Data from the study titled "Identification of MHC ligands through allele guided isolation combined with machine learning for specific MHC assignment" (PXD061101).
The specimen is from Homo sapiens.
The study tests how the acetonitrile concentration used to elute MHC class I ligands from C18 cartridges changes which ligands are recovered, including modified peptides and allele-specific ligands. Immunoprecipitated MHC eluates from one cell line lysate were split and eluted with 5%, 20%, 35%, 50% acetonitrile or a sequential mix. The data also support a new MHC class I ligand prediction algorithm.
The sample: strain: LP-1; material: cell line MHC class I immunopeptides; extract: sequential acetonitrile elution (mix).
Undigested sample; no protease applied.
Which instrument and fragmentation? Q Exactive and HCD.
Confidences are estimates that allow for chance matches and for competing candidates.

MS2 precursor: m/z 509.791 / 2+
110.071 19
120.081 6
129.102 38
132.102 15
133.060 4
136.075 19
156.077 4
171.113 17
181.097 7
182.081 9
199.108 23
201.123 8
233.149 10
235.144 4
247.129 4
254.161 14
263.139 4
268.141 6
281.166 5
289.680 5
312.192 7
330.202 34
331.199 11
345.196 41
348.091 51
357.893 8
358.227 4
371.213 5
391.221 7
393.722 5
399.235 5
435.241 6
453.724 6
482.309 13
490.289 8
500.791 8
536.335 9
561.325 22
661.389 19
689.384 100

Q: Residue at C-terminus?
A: Leucine or isoleucine, written L/I.

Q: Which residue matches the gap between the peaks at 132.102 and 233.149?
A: The residue matching the gap of 101.047 is threonine (T), residue mass 101.048.

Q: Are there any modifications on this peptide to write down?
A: No, none.

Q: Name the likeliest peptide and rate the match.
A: RPHVAQPTL
Certainty: confident
Other candidates: none close

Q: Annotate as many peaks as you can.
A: 110.071 -> imm(H); 132.102 -> y1; 171.113 -> internal VA; 181.097 -> internal PT-H2O; 199.108 -> internal PT; 233.149 -> y2; 254.161 -> b2; 281.166 -> b5 2+; 312.192 -> y3-H2O; 330.202 -> y3; 345.196 -> b6 2+; 391.221 -> b3; 393.722 -> b7 2+; 435.241 -> b8-H2O 2+; 490.289 -> b4; 500.791 -> p-H2O 2+; 561.325 -> b5; 661.389 -> a6; 689.384 -> b6

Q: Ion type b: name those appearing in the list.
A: b2, b3, b4, b5, b6 and b7.